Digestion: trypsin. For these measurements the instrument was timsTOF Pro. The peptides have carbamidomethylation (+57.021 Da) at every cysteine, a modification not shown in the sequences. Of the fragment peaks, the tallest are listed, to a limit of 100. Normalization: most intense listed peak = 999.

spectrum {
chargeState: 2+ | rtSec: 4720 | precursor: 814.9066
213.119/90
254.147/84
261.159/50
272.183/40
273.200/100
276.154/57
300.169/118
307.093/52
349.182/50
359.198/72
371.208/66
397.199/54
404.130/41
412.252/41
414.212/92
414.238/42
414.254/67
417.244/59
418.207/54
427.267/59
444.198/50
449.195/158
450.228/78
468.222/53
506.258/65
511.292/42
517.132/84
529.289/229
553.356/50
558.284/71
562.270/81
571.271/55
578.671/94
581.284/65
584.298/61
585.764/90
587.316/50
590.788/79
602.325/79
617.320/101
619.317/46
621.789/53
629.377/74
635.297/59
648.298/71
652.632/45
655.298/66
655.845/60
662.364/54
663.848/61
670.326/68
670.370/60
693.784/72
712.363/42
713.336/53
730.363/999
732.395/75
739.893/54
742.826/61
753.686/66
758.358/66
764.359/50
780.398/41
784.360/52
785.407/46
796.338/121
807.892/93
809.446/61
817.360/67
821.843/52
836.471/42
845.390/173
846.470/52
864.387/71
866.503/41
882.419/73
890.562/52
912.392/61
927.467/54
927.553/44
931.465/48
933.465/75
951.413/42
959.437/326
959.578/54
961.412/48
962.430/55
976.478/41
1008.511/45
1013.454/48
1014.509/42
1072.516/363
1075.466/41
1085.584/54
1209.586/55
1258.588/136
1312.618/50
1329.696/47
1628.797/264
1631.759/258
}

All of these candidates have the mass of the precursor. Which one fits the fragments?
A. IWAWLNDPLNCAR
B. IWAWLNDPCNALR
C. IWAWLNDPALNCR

C, namely IWAWLNDPALNCR. b and y ions matched: 9 for A, 9 for B and 11 for C.

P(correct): 99%
Labelled peaks:
b2: 300.169
b3: 371.208
WLN internal: 414.212
WAW internal: 444.198
y3: 449.195
y4: 562.270
b5: 670.370
y6-NH3: 713.336
y6: 730.363
y12 2+: 758.358
y7: 845.390
b7-NH3: 882.419
y8: 959.437
y9: 1072.516
y10: 1258.588
y11-NH3: 1312.618
precursor: 1628.797